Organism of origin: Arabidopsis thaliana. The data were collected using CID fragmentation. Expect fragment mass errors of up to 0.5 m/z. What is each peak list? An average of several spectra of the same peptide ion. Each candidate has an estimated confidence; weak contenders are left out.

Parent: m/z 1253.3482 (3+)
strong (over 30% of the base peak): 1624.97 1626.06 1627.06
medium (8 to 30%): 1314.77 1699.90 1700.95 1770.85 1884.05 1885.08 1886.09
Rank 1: [+304.2054]-NEYLAGDFVSLADLAHLPFTEYLVGPIGK[+304.2054], tentative
Peak identities:
y12: 1624.97
b13: 1699.90
b15: 1884.05
b13 isotope: 1700.95
b15 isotope: 1885.08